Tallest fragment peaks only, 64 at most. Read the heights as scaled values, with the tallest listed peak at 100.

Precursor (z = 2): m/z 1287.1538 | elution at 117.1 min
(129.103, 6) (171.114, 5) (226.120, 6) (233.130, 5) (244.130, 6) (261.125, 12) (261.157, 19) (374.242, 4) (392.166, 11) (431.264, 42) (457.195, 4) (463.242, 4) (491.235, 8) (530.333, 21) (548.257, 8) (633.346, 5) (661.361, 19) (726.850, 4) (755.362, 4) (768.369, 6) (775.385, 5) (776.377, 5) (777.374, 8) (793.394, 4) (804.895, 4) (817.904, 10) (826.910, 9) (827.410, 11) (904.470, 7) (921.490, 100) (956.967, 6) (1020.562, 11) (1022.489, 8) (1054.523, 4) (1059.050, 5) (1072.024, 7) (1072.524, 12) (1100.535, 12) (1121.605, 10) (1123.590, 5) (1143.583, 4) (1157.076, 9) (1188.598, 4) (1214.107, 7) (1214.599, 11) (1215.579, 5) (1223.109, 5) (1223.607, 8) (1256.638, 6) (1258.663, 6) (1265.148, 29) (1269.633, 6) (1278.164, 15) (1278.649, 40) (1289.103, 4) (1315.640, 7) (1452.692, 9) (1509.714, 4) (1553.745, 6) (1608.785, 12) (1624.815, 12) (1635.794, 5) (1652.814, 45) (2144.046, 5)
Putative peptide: TPEELQAERNFHTVPYMVGINK [almost certain, 99%]
Modified residues: none
Monoisotopic mass: 2572.2744 Da
Precursor error: +7.2 ppm
Share of listed intensity explained: 76%
Cleavages seen: 12 of 21
Residues whose order the peaks leave open: T1-E4, L5-R9, N10-F11, P15-Y16
Peak annotations: [(129.103, "y1-H2O"), (171.114, "a2"), (233.130, "internal PY-CO"), (244.130, "y2-NH3"), (261.125, "internal PY"), (261.157, "y2"), (374.242, "y3"), (392.166, "internal PYM"), (431.264, "y4"), (457.195, "b4"), (491.235, "internal VPYM"), (530.333, "y5"), (548.257, "internal PYMVG"), (726.850, "b12++"), (768.369, "b13-H2O++"), (777.374, "b13++"), (817.904, "b14-H2O++"), (826.910, "b14++"), (827.410, "b14++ isotope"), (904.470, "y8-NH3"), (921.490, "y8"), (956.967, "b16++"), (1020.562, "y9"), (1022.489, "b17++"), (1054.523, "b9"), (1059.050, "y18++"), (1072.024, "b18++"), (1072.524, "b18++ isotope"), (1100.535, "b19++"), (1121.605, "y10"), (1157.076, "b20++"), (1214.107, "b21++"), (1214.599, "b21++ isotope"), (1258.663, "y11"), (1278.649, "p-NH3++"), (1315.640, "b11"), (1452.692, "b12"), (1553.745, "b13"), (1624.815, "a14"), (1635.794, "b14-NH3"), (1652.814, "b14")]

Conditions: Sample species: Homo sapiens. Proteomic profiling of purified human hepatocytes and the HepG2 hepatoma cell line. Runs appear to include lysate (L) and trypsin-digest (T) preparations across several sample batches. Recorded for this sample: method: Q Exactive, LC-MS/MS. The protease here was trypsin. The peptide ions were fragmented by HCD.